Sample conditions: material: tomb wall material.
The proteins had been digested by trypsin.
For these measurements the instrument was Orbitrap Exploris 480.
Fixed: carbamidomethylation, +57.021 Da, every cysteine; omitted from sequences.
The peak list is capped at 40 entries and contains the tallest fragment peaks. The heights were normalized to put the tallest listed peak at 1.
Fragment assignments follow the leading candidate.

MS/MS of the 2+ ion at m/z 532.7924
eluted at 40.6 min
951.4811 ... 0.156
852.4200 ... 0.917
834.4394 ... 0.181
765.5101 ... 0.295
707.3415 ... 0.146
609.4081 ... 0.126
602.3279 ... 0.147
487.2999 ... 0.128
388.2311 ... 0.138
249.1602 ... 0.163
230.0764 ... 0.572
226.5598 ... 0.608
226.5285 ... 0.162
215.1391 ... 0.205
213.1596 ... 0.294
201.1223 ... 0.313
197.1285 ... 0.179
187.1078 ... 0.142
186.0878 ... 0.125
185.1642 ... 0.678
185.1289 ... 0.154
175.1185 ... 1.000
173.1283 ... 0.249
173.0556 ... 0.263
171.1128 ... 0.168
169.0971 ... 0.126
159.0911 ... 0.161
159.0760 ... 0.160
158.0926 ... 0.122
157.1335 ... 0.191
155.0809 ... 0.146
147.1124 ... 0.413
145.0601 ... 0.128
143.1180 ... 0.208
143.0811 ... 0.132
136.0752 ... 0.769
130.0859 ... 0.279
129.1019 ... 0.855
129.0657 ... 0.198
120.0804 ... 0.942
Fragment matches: 175.1185 -> y1; 388.2311 -> y4; 487.2999 -> y5; 602.3279 -> y6; 852.4200 -> y8; 951.4811 -> y9; 213.1596 -> b2; 158.0926 -> y1-NH3; 185.1642 -> a2; 136.0752 -> Y immonium
Call: IVSYDVVGGR (99%)
PTMs: none; Intensity explained: 35%; Bonds covered: 6 of 9; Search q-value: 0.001